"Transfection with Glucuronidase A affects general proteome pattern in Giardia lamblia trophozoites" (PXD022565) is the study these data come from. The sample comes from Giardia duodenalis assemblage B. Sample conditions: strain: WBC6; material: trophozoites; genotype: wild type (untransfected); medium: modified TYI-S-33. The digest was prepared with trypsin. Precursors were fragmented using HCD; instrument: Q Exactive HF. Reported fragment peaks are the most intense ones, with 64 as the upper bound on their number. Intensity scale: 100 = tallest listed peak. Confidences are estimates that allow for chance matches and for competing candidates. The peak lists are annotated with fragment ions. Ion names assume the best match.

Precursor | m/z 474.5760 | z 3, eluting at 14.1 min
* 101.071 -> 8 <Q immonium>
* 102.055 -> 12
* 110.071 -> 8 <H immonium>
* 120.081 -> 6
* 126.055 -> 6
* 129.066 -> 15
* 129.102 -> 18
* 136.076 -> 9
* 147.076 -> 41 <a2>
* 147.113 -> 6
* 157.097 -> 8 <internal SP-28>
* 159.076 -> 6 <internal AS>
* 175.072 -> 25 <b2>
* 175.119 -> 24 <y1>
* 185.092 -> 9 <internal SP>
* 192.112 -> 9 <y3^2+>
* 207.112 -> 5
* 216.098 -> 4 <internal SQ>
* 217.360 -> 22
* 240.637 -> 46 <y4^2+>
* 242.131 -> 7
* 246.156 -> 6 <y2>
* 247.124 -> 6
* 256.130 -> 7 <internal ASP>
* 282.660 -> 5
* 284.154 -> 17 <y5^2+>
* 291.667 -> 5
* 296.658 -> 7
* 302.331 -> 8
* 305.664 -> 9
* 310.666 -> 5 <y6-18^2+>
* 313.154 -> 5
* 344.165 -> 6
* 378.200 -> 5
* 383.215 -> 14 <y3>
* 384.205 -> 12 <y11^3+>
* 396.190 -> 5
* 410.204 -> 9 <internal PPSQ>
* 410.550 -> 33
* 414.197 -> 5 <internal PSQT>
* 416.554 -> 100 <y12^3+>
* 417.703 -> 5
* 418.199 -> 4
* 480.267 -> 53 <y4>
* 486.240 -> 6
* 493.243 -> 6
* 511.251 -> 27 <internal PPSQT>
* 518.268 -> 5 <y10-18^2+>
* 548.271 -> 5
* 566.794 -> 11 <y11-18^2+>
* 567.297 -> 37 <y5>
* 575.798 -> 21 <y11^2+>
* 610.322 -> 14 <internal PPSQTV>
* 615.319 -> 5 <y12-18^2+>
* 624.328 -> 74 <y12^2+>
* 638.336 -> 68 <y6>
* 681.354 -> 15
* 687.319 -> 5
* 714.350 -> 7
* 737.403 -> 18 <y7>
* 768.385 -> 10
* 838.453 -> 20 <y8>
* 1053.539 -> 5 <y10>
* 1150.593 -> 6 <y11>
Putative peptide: SSPPSQTVASPHAR
Estimated confidence: confident, 99%
Alternative assignments: -
Theoretical neutral mass: 1420.7059 Da
Error: +0.2 ppm
Matched intensity: 74%
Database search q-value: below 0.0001
Measured neutral mass: 1420.706 Da
Residues whose order the peaks leave open: S5-Q6